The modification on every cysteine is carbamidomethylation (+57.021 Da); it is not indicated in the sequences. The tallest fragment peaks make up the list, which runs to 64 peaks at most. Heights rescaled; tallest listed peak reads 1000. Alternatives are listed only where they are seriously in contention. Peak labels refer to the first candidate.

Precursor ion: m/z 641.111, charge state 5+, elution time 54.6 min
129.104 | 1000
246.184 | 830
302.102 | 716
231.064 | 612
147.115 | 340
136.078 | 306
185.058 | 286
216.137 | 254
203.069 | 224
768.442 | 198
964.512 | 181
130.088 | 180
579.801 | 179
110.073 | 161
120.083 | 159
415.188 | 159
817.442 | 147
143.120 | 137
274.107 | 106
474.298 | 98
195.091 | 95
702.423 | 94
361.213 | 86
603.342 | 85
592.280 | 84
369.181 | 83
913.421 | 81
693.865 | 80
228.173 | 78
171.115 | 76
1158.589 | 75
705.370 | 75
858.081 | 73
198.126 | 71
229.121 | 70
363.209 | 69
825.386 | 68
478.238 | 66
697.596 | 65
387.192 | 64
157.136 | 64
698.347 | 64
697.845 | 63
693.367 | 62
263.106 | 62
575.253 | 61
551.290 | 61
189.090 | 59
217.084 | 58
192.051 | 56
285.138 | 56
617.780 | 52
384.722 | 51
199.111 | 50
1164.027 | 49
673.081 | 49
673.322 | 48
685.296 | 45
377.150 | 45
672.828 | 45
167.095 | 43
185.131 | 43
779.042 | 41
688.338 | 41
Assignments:
imm(H): 110.073
imm(F): 120.083
y1-H2O: 129.104
y1-NH3: 130.088
a2: 143.120
y1: 147.115
b2: 171.115
y2-H2O: 228.173
y2: 246.184
int(DDA): 302.102
y3: 361.213
int(DDAI): 415.188
y4: 474.298
y9++: 551.290
y10++: 579.801
y5: 603.342
y12++: 693.367
y12++ isotope: 693.865
y7: 817.442
y8: 964.512
y10: 1158.589
Rank 1: LGRHFEQM[Oxidation]KDDAIVCNIGHFDVEIDVK [90%]
Formula: C139H217N39O44S2
Monoisotopic mass: 3200.5383 Da
From protein: Adenosylhomocysteinase (AHCY, P23526)
Protein positions: 283-309
Organism: Homo sapiens

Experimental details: The sample was sourced from Homo sapiens. Fragmentation = HCD.